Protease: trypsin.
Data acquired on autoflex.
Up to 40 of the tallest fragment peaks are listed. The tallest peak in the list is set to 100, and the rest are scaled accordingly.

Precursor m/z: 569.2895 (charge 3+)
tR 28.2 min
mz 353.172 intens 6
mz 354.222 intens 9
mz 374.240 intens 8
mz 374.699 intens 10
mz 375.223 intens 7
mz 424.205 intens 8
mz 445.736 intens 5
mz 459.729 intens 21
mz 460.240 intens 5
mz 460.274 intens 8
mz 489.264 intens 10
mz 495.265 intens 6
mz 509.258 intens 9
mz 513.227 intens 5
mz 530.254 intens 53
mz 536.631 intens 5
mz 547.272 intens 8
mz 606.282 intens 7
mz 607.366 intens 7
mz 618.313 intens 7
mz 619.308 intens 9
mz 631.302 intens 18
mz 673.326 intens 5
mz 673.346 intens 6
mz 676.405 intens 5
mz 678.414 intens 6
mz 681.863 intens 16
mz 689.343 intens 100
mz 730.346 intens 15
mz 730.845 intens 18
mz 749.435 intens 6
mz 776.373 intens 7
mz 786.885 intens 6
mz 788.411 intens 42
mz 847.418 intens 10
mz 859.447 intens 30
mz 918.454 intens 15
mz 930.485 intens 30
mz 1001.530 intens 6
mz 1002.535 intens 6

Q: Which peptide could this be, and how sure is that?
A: RKS[Phospho]PGVAAAVAEDGGLK (very high)

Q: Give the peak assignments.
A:
353.172  b6(2+)
354.222  b3-H3PO4
374.240  y4
375.223  b8-H3PO4(2+)
424.205  b8(2+)
459.729  b9(2+)
460.274  b10-H3PO4(2+)
489.264  y5
509.258  b10(2+)
536.631  precursor-H3PO4(3+)
606.282  b5
607.366  b6-H3PO4
618.313  y6
678.414  b7-H3PO4
689.343  y7
749.435  b8-H3PO4
776.373  b7
788.411  y8
847.418  b8
859.447  y9
918.454  b9
930.485  y10
1001.530  y11
1002.535  y11 isotope

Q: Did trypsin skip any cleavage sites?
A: The chain stayed uncut after R1 and K2, which makes 2.

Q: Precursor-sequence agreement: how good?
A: Since the calculated m/z is 569.2926, the error works out to -5.5 ppm.

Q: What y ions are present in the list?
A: y4, y5, y6, y7, y8, y9, y10 and y11.